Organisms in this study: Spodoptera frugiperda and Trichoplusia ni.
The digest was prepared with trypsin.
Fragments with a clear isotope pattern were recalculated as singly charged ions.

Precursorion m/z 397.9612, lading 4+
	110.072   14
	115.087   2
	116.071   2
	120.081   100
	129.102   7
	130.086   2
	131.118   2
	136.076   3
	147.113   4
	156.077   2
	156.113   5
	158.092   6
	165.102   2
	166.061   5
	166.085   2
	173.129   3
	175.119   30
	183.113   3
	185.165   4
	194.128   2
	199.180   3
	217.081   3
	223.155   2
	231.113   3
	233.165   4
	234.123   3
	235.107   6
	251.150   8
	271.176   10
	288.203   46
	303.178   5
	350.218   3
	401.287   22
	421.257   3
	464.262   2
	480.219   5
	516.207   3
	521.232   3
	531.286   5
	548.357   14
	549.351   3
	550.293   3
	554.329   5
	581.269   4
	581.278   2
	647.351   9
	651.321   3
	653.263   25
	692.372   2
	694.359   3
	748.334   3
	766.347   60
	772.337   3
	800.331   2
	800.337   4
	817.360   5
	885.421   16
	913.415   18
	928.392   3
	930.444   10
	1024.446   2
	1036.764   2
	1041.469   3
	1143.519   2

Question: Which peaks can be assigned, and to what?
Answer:
* 175.12 = y1+ +R
* 288.20 = y2+ +L
* 401.29 = y3+ +I
* 548.36 = y4+ +F
* 251.15 = b2+ +IH
* 651.32 = b5+ +RDE
* 766.35 = b6+ +D
* 913.42 = b7+ +F
* 1041.47 = b8+ +Q
* 158.09 = y1-NH3+
* 271.18 = y2-NH3+
* 748.33 = b6-H2O+
* 1024.45 = b8-NH3+
* 223.16 = a2+
* 885.42 = a7+
* 516.21 = internal RDED
* 110.07 = immonium H
* 120.08 = immonium F

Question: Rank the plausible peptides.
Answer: IHRDEDFQFILR
Confidence: 0.99